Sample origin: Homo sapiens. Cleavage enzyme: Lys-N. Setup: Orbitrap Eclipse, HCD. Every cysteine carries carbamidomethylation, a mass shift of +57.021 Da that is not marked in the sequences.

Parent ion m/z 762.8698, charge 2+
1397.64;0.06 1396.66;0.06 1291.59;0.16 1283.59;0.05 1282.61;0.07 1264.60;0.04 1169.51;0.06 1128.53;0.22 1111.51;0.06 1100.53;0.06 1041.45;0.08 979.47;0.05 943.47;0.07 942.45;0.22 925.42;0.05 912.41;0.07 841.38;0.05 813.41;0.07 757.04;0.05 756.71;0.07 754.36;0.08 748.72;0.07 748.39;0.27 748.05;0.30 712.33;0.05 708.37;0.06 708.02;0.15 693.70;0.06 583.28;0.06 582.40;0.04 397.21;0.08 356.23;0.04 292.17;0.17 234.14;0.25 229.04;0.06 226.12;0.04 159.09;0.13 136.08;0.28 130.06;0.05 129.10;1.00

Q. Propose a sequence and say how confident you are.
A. KNLQEAEEWYKS, 0.99

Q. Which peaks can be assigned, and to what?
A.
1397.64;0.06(?) 1396.66;0.06(y11+) 1291.59;0.16(b10+) 1283.59;0.05(?) 1282.61;0.07(y10+) 1264.60;0.04(y10-H2O+) 1169.51;0.06(y9+) 1128.53;0.22(b9+) 1111.51;0.06(b9-NH3+) 1100.53;0.06(?) 1041.45;0.08(y8+) 979.47;0.05(?) 943.47;0.07(?) 942.45;0.22(b8+) 925.42;0.05(b8-NH3+) 912.41;0.07(y7+) 841.38;0.05(y6+) 813.41;0.07(b7+) 757.04;0.05(?) 756.71;0.07(?) 754.36;0.08(p-NH3++) 748.72;0.07(?) 748.39;0.27(?) 748.05;0.30(?) 712.33;0.05(y5+) 708.37;0.06(?) 708.02;0.15(?) 693.70;0.06(?) 583.28;0.06(y4+) 582.40;0.04(?) 397.21;0.08(y3+) 356.23;0.04(b3+) 292.17;0.17(YK internal) 234.14;0.25(y2+) 229.04;0.06(?) 226.12;0.04(b2-NH3+) 159.09;0.13(immonium W) 136.08;0.28(immonium Y) 130.06;0.05(?) 129.10;1.00(?)

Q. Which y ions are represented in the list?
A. y2, y3, y4, y5, y6, y7, y8, y9, y10 and y11.

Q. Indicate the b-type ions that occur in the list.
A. b3, b7, b8, b9 and b10.

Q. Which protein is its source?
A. Vimentin (VIM, P08670), residues 282 to 293; it is shared, with other genes numbering 1.